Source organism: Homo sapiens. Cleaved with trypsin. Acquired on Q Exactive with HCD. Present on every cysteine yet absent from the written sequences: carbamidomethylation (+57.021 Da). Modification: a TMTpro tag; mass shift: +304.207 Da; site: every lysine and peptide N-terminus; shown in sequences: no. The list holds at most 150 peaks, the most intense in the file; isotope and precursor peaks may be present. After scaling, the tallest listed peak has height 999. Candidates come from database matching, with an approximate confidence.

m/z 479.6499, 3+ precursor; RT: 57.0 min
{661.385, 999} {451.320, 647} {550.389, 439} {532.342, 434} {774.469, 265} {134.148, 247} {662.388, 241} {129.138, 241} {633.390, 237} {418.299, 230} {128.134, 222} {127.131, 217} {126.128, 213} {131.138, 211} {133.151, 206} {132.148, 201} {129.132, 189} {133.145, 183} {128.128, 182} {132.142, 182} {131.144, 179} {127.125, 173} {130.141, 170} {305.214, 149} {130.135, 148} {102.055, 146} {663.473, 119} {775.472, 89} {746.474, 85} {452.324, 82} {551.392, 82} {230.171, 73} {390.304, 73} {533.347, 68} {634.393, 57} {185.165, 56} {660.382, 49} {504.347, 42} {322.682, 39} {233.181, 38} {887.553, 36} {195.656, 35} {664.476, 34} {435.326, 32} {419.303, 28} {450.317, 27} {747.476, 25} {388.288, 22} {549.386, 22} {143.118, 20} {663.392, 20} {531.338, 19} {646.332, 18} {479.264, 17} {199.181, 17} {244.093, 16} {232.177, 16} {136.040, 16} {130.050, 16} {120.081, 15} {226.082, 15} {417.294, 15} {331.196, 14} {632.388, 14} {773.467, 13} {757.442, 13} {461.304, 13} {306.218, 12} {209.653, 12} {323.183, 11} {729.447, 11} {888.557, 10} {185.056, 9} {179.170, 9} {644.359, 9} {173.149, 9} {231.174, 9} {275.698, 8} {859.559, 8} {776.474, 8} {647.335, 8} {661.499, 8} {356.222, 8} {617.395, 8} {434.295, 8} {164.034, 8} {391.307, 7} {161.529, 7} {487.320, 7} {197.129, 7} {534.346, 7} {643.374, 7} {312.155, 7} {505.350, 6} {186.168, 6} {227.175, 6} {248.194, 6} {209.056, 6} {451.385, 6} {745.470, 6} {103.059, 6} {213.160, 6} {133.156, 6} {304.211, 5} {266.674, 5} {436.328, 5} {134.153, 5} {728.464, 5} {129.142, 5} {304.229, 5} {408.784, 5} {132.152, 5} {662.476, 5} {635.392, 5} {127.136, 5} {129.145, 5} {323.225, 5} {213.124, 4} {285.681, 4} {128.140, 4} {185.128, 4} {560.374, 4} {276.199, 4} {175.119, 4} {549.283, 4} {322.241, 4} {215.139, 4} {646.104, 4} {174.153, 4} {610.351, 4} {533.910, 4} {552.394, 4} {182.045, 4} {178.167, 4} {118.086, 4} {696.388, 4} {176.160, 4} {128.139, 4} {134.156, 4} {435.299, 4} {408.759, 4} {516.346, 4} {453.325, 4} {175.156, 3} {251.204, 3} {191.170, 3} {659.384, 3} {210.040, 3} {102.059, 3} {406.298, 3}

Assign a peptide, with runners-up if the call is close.
1) LNELLVK | almost certain, 99%

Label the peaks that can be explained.
immonium E 102.055, immonium E 13C 103.059, reporter ion 126.128, reporter ion 127.125, reporter ion 127.131, reporter ion 127.136, reporter ion 128.128, reporter ion 128.134, reporter ion 128.139, reporter ion 128.140, reporter ion 129.132, reporter ion 129.138, reporter ion 129.142, reporter ion 129.145, reporter ion 130.135, reporter ion 130.141, reporter ion 131.138, reporter ion 131.144, reporter ion 132.142, reporter ion 132.148, reporter ion 132.152, reporter ion 133.145, reporter ion 133.151, reporter ion 133.156, reporter ion 134.148, reporter ion 134.153, reporter ion 134.156, internal LV-CO 185.165, internal LV-CO 13C 186.168, internal LL-CO 199.181, internal LV 213.160, internal NE-H2O 226.082, internal LL 227.175, internal NE 244.093, y2++ 275.698, y2++ 13C 276.199, cleaved tag 305.214, cleaved tag 13C 306.218, a1 390.304, a1 13C 391.307, b1 418.299, b1 13C 419.303, y1-NH3 434.295, y1-NH3 13C 435.299, y1 451.320, y1 13C 452.324, y1 13C2 453.325, a2 504.347, a2 13C 505.350, b2 532.342, b2 13C 533.347, b2 13C2 534.346, y2 550.389, y2 13C 551.392, y2 13C2 552.394, a3 633.390, a3 13C 634.393, a3 13C2 635.392, b3-H2O 643.374, b3-NH3 644.359, b3 661.385, b3 13C 662.388, b3 13C2 663.392, y3 663.473, y3 13C 664.476, a4 746.474, a4 13C 747.476, b4-NH3 757.442, b4 774.469, b4 13C 775.472, b4 13C2 776.474, a5 859.559, b5 887.553, b5 13C 888.557

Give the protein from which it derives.
Heat shock protein 75 kDa, mitochondrial (TRAP1, Q12931), residues 693 to 699.

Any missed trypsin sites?
None.